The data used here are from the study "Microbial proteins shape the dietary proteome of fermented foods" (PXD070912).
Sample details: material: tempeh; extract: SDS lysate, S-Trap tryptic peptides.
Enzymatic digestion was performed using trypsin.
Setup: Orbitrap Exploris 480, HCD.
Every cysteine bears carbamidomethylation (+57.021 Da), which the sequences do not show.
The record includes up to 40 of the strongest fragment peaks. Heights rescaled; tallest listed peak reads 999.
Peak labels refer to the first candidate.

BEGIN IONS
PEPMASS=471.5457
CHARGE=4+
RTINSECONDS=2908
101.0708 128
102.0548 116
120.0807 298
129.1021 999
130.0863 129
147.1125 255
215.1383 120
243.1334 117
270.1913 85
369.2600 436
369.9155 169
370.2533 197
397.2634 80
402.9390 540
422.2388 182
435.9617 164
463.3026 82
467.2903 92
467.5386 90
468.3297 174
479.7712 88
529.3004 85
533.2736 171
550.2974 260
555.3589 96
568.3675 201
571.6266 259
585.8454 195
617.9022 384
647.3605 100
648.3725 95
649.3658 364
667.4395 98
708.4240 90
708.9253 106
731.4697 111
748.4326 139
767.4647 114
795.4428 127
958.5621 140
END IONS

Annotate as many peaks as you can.
147.1125 y1 | 422.2388 y3 | 550.2974 y4 | 649.3658 y5 | 748.4326 y6 | 958.5621 y8 | 708.4240 y12++ | 270.1913 b2 | 369.2600 b3 | 468.3297 b4 | 555.3589 b5 | 463.3026 b8++ | 568.3675 b10++ | 617.9022 b11++ | 667.4395 b12++ | 731.4697 b13++ | 129.1021 y1-H2O | 130.0863 y1-NH3 | 533.2736 y4-NH3 | 467.2903 precursor-NH3++++ | 101.0708 imm. Q | 120.0807 imm. F | 467.5386 precursor-NH3++++ isotope | 708.9253 y12++ isotope

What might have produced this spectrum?
RLVVSKNKPLVVQFQK
ID confidence: 0.99
Alternative assignments: nothing close

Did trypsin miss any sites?
2: after R1 and K6.

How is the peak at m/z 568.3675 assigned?
The peak at m/z 568.3675 is the ion b10++, which here means the first 10 residues (RLVVSKNKPL), charge 2+.

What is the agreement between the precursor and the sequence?
theoretical_mz=471.5452; error=+1.1 ppm.

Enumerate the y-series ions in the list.
y1, y3, y4, y5, y6, y8 and y12.